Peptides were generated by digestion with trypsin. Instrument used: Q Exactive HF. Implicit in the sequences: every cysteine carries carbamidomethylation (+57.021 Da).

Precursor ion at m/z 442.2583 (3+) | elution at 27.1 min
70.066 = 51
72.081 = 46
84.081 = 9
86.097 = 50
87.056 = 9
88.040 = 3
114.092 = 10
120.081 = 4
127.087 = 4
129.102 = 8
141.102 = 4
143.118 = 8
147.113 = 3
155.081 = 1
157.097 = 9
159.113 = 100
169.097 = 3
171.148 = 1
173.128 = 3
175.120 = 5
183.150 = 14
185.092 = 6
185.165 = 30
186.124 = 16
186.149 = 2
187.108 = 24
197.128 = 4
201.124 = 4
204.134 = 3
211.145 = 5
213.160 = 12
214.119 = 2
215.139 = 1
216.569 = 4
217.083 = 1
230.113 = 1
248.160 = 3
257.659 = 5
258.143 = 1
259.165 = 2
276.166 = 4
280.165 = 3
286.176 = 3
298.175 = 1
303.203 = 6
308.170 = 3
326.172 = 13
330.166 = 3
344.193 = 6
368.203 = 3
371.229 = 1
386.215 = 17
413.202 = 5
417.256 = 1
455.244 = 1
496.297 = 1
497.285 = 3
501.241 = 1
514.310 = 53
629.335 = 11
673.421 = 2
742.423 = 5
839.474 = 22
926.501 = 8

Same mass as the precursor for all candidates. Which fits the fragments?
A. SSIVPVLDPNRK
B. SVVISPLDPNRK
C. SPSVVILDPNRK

Which one? B, SVVISPLDPNRK. The counts of b and y ions that match are 6 for A, 10 for B and 7 for C.

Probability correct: 0.99
Annotation: y1 (147.113); y3 (417.256); y4 (514.310); y4^2 (257.659); y5 (629.335); y6 (742.423); y7 (839.474); y8 (926.501); b2 (187.108); b3 (286.176); y1-H2O (129.102); y4-H2O (496.297); y4-NH3 (497.285); y8-NH3^2 (455.244); b2-H2O (169.097); a2 (159.113); int(SP-CO) (157.097); int(IS-CO) (173.128); int(PL-CO) (183.150); int(SP) (185.092); int(VI-CO) (185.165); int(IS) (201.124); int(PL) (211.145); int(VI) (213.160); int(ISP-H2O) (280.165); int(ISP) (298.175); int(PLD) (326.172); int(PNR) (368.203); int(SPLD) (413.202); imm(P) (70.066); imm(V) (72.081); imm(K-NH3) (84.081); imm(L/I) (86.097); imm(N) (87.056); imm(D) (88.040)